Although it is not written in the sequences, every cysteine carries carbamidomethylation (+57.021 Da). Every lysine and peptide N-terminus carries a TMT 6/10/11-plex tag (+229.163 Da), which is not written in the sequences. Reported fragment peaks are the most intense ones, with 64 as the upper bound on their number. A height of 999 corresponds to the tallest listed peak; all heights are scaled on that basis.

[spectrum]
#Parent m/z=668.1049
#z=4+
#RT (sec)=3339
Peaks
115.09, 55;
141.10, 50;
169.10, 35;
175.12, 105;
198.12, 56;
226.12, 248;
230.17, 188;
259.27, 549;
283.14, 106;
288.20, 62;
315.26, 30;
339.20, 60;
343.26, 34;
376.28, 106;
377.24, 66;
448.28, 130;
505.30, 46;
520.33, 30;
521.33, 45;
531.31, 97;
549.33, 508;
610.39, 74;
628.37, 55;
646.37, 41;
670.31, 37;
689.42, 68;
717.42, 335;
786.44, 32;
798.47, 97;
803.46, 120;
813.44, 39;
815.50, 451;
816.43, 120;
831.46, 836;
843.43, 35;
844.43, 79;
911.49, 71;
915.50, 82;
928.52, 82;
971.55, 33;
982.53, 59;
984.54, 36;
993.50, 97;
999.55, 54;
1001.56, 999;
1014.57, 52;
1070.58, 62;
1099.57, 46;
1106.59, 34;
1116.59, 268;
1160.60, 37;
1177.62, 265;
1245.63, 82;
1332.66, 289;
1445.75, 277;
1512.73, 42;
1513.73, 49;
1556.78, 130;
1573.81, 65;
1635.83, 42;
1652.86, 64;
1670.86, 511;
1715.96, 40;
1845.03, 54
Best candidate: FATPANPAPQLSEN[+0.9840]GEPGKER [near certain, 99%]
Molecular formula: C111[13C]8H187N29[15N]2O38 | Precursor mass error: +1.6 ppm | Intensity explained: 76% | Source protein: GTPase Obg (obg, P20964) | Species: Bacillus subtilis | Measured neutral mass: 2668.390 Da | Order not shown by the fragments: P4-A5, G15-E16, P17-E20
Assignments: y1 +R 175.12, y5 815.50, y7 +GE 1001.56, y8 +N[+0.9840] 1116.59, y9 +E 1245.63, y10 +S 1332.66, y11 +L 1445.75, y12 +Q 1573.81, y13 +P 1670.86, b1 +F 377.24, b2 +A 448.28, b3 +T 549.33, b5 +PA 717.42, b6 +N 831.46, b7 +P 928.52, b8 +A 999.55, y5-NH3 798.47, y7-NH3 984.54, y8-NH3 1099.57, y12-NH3 1556.78, y13-H2O 1652.86, b3-H2O 531.31, b4-H2O 628.37, b6-H2O 813.44, b7-NH3 911.49, b8-NH3 982.53, a3 521.33, a5 689.42, a6 803.46, a8 971.55, internal-PA-CO 141.10, internal-PA 169.10, internal-PQ-CO 198.12, internal-PQ 226.12, internal-PAN 283.14, internal-PQL 339.20, internal-PQLSEN[+0.9840] 670.31, cleaved tag 230.17

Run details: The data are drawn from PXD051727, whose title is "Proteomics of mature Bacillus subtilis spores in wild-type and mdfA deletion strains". This sample is of Bacillus subtilis PY79 origin. Sample conditions: strain: PY79; material: mature spores; extract: high pH reversed-phase peptide fraction; fraction: 3. Peptides were generated by digestion with trypsin. The data come from Orbitrap Fusion.